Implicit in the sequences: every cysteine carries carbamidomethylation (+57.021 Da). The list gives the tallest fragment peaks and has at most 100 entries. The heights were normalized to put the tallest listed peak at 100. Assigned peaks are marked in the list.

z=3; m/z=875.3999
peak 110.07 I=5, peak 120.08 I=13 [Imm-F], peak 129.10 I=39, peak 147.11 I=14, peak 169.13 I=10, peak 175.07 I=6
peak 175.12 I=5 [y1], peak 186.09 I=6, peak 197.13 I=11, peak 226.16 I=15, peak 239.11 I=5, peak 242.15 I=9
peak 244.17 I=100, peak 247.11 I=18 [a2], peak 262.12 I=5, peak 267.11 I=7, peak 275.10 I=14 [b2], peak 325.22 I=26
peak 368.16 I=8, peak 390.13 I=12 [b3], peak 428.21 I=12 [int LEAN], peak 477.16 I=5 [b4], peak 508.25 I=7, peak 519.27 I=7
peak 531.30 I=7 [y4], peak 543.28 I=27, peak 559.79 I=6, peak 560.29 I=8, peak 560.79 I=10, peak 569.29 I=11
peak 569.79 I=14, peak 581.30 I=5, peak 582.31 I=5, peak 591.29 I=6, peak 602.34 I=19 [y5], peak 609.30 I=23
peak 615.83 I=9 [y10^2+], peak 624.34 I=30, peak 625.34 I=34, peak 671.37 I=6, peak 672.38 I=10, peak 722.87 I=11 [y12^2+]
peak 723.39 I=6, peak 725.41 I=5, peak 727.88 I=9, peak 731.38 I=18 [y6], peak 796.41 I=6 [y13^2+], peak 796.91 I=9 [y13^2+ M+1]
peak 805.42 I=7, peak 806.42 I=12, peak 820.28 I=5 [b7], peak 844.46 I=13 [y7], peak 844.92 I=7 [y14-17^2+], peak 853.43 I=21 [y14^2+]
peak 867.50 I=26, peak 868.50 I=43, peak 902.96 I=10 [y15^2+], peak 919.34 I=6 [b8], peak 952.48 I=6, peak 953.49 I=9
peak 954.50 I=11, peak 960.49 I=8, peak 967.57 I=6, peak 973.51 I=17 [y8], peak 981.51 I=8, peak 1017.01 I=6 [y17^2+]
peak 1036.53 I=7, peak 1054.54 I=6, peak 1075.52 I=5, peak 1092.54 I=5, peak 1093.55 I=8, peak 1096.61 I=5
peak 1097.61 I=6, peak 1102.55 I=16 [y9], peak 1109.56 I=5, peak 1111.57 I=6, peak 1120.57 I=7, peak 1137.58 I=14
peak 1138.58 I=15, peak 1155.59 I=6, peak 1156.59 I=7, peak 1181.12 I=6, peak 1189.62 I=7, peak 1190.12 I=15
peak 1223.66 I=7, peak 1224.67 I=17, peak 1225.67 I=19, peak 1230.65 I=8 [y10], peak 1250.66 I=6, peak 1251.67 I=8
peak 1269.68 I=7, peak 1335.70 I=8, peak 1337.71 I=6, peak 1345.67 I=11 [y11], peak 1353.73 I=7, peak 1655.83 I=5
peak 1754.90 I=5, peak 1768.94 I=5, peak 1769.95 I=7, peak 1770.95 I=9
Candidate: (pyro)-QYDSDNNVNFVDKEELEANKNR
Reliability: high
Other contenders: none in contention
Formula: C110H166N32O43
Theoretical neutral mass: 2623.1787 Da
Precursor error: -0.3 ppm
Intensity explained: 24%
Bonds covered: 17 of 21
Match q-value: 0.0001
Neutral mass: 2623.178 Da

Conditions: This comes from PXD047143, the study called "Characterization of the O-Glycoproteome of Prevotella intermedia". Source species: Prevotella intermedia ATCC 25611 = DSM 20706. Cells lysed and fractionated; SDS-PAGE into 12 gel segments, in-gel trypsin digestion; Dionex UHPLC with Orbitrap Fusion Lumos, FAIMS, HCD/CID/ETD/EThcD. Sample conditions: strain: ATCC 25611. The digest was prepared with trypsin. Data were collected on Orbitrap Fusion Lumos.